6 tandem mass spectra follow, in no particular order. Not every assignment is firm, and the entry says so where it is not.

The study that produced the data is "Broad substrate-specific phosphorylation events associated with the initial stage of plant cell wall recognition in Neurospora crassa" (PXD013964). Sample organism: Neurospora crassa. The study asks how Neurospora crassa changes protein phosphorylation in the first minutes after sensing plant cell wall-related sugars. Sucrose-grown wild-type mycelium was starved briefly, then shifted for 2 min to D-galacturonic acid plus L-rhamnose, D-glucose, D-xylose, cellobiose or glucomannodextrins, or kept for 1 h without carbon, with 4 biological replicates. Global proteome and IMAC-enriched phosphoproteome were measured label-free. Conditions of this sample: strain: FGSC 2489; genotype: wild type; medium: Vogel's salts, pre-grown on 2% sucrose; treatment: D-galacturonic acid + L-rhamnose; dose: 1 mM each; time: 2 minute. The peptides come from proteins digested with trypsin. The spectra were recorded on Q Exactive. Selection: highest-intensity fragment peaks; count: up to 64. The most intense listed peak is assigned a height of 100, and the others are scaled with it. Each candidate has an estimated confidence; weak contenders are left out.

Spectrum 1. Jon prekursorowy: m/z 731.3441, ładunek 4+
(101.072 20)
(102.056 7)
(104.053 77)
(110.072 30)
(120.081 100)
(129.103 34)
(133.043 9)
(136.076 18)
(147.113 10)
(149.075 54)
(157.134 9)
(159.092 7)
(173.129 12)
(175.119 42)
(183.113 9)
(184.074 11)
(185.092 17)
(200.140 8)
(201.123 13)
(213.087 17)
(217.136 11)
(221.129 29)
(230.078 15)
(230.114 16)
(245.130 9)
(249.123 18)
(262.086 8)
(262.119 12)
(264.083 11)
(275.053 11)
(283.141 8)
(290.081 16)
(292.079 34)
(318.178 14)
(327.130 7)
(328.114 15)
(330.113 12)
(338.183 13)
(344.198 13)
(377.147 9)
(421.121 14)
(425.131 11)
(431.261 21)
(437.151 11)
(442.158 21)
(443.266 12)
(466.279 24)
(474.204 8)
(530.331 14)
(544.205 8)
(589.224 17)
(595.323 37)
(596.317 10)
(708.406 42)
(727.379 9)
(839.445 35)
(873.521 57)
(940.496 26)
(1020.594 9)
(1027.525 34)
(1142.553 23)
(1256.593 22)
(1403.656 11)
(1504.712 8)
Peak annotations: imm. Q at 101.072, imm. E at 102.056, imm. M at 104.053, imm. H at 110.072, imm. F at 120.081, imm. C(cam) at 133.043, imm. Y at 136.076, int. LS-CO at 173.129, y1 at 175.119, int. LS-H2O at 183.113, int. LS at 201.123, int. MI-CO at 217.136, int. TF-CO at 221.129, int. ND at 230.078, int. TQ at 230.114, int. MI at 245.130, int. TF at 249.123, int. C(cam)E-CO at 262.086, int. FN at 262.119, a2 at 264.083, int. C(cam)E at 290.081, b2 at 292.079, int. LSH at 338.183, int. FND at 377.147, b3 at 421.121, int. C(cam)EF at 437.151, y3 at 466.279, y4 at 595.323, y5 at 708.406, y6 at 839.445, y7 at 940.496, y8 at 1027.525, y9 at 1142.553, y10 at 1256.593, y11 at 1403.656, y12 at 1504.712
Assignment: MC(cam)EFLSHLATQVTFNDSTMIEYKR at M+1 (0.90); or MC(cam)EFLSHLATQ(deam)VTFNDSTMIEYKR (0.10)
The extra dalton could be deamidation or an isotope peak.
Taxon: Neurospora crassa

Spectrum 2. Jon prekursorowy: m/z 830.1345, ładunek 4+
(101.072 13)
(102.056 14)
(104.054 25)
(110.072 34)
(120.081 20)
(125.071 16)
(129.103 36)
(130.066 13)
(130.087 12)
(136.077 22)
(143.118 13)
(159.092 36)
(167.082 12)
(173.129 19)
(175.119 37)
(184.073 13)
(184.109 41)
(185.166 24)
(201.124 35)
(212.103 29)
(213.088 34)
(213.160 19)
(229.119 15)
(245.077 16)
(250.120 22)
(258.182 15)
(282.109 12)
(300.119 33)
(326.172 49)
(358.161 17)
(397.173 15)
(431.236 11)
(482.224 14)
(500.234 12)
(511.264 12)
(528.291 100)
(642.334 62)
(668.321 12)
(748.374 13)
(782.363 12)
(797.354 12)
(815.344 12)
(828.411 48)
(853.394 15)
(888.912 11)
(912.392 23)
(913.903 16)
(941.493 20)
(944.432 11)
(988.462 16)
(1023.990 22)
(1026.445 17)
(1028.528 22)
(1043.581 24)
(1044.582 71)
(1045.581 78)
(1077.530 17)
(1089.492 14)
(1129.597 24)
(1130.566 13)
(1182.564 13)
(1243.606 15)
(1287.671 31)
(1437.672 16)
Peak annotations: imm. Q at 101.072, imm. E at 102.056, imm. M at 104.054, imm. H at 110.072, imm. W at 159.092, int. SL-CO at 173.129, y1 at 175.119, a2 at 184.109, int. SL at 201.124, b2 at 212.103, int. DL at 229.119, int. ED at 245.077, int. PSD-H2O at 282.109, int. PSD at 300.119, int. LED at 358.161, int. PPSD at 397.173, y4 at 431.236, y5-NH3 at 511.264, y5 at 528.291, y6 at 642.334, b8 at 782.363, y7 at 828.411, y15(2+) at 853.394, y16(2+) at 888.912, y8 at 941.493, y17-NH3(2+) at 944.432, y18(2+) at 988.462, y19(2+) at 1023.990, b10 at 1026.445, y9 at 1028.528, y20(2+) at 1089.492, y10 at 1129.597, y11 at 1243.606, y13 at 1437.672
Assignment: NPPSDASLEDLMAAQAHMGHNTSLWNPANAR at M+1 (0.95)
Taxon: Neurospora crassa

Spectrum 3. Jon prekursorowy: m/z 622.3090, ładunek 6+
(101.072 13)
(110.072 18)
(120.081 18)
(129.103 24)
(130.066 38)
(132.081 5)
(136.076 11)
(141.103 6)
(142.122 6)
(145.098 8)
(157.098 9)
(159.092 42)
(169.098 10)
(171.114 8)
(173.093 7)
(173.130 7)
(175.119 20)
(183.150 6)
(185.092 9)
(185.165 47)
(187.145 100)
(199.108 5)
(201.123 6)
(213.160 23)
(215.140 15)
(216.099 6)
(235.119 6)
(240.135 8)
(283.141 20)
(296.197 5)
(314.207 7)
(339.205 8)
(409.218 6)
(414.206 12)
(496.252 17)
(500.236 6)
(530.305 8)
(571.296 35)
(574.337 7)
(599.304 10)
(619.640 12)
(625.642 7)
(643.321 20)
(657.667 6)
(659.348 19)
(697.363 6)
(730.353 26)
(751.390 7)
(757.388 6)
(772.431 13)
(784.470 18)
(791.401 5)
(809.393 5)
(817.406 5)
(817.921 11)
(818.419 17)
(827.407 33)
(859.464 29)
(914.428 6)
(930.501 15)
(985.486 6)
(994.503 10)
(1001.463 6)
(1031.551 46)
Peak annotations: imm. H at 110.072, imm. F at 120.081, imm. Y at 136.076, imm. W at 159.092, y1 at 175.119, a2 at 187.145, b2 at 215.140, int. PAN at 283.141, y3 at 409.218, y7(2+) at 414.206, y4 at 496.252, int. PTSVD at 500.236, y5 at 643.321, b13-H2O(2+) at 697.363, y6 at 730.353, y7-H2O at 809.393, y7 at 827.407, y8 at 914.428, y9 at 1001.463
Assignment: TIPTSVDHTPKPHPASPTHSLPANWGSSPSFSAYR at M+1 (0.60); or TIPTSVDHTPKPHPASPTHSLPAN(deam)WGSSPSFSAYR (0.30)
The extra dalton could be deamidation or an isotope peak.
Taxon: Neurospora crassa

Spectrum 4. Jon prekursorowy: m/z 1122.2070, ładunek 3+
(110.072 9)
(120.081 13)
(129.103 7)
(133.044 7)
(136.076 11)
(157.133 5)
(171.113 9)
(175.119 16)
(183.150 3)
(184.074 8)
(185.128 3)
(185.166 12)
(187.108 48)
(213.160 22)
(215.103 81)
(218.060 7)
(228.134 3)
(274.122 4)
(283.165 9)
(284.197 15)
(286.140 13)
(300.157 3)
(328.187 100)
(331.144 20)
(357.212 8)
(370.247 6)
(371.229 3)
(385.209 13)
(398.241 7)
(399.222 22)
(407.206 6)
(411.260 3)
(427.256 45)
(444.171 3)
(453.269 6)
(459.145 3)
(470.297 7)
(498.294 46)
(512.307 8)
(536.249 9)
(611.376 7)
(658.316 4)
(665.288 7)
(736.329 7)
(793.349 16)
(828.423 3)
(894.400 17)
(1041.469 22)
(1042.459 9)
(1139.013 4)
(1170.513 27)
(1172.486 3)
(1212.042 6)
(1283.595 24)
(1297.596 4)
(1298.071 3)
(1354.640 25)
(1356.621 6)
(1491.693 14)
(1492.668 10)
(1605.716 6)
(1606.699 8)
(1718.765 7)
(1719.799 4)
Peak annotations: imm. H at 110.072, imm. F at 120.081, imm. C(cam) at 133.044, int. AL-CO at 157.133, int. VA at 171.113, y1 at 175.119, int. AL at 185.128, int. VI-CO at 185.166, a2 at 187.108, int. VI at 213.160, b2 at 215.103, int. C(cam)G at 218.060, int. LC(cam) at 274.122, int. IVA at 284.197, b3 at 328.187, int. LC(cam)G at 331.144, y3 at 407.206, b4 at 427.256, int. NDDV at 444.171, int. NNDD at 459.145, a5 at 470.297, b5 at 498.294, y4 at 536.249, b6 at 611.376, y5 at 665.288, y6 at 736.329, y7 at 793.349, b8 at 828.423, y8 at 894.400, y9 at 1041.469, y20(2+) at 1139.013, y10 at 1170.513, y11 at 1283.595, y23(2+) at 1297.596, y12 at 1354.640, y13 at 1491.693, y15 at 1719.799
Assignment: DVIVALC(cam)GLFNNDDVLN(deam)HAIEFTGAEETMR (0.55); or DVIVALC(cam)GLFNNDDVLNHAIEFTGAEETMR at M+1 (0.15); or DVIVALC(cam)GLFN(deam)NDDVLNHAIEFTGAEETMR (0.10); or DVIVALC(cam)GLFNN(deam)DDVLNHAIEFTGAEETMR (0.10)
The extra dalton could be deamidation or an isotope peak.
Taxon: Neurospora crassa

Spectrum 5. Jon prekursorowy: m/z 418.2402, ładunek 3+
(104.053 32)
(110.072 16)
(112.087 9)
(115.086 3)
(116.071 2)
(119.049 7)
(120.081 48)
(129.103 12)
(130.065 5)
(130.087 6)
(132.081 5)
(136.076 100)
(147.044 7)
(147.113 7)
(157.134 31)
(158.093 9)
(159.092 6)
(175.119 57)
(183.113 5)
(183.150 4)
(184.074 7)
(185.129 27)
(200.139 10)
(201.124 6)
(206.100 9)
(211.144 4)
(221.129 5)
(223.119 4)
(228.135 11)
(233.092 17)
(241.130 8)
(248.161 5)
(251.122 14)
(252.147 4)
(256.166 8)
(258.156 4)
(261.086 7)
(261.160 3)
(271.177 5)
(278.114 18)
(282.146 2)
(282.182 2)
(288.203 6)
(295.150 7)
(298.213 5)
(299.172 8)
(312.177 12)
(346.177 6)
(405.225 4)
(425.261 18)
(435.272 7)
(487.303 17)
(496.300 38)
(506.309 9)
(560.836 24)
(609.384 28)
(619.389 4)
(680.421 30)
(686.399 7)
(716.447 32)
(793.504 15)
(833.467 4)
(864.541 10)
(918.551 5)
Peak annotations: imm. M at 104.053, imm. R-NH3 at 112.087, imm. F at 120.081, y1-NH3 at 158.093, y1 at 175.119, a2 at 251.122, y2-NH3 at 271.177, int. PLA at 282.182, y2 at 288.203, int. FTR at 405.225, y3 at 435.272, y8(2+) at 487.303, y4 at 506.309, y9(2+) at 560.836, y5 at 619.389, y6 at 716.447
Assignment: MFTRPLAFLR at M+1 (0.99)
Taxon: Neurospora crassa

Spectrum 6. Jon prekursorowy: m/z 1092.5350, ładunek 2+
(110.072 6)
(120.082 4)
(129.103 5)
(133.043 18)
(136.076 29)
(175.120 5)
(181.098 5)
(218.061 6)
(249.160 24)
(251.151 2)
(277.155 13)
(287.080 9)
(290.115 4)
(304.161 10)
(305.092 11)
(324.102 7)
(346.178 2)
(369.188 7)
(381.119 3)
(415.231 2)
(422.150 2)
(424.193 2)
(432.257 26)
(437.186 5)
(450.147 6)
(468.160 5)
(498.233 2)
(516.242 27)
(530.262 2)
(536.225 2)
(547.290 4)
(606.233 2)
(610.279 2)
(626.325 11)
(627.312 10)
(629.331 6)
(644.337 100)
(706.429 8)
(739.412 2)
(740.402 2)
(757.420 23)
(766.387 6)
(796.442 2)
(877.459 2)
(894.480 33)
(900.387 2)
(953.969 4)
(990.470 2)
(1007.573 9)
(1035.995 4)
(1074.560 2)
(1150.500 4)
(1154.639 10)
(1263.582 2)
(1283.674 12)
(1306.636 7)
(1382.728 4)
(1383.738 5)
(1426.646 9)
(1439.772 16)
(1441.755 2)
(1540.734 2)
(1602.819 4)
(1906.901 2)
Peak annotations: imm. H at 110.072, imm. F at 120.082, y1-H2O at 129.103, imm. C(cam) at 133.043, imm. Y at 136.076, int. C(cam)G at 218.061, a2 at 249.160, int. IH at 251.151, b2 at 277.155, int. C(cam)GS-H2O at 287.080, int. C(cam)GS at 305.092, int. YC(cam) at 324.102, int. PDR at 369.188, y3-NH3 at 415.231, y3 at 432.257, b3 at 437.186, int. PDRE at 498.233, y4-NH3 at 530.262, y4 at 547.290, y5-H2O at 626.325, y5-NH3 at 627.312, y5 at 644.337, y6-H2O at 739.412, y6-NH3 at 740.402, y6 at 757.420, y7-NH3 at 877.459, y7 at 894.480, b8 at 900.387, y16(2+) at 953.969, y8 at 1007.573, y9 at 1154.639, y10 at 1283.674, y11 at 1382.728, y11 isotope at 1383.738, b12 at 1426.646, y12 at 1439.772, y13 at 1602.819, y16 at 1906.901
Assignment: IYC(cam)GSYGVEFIHIPDREK at M+1 (0.99)
Taxon: Neurospora crassa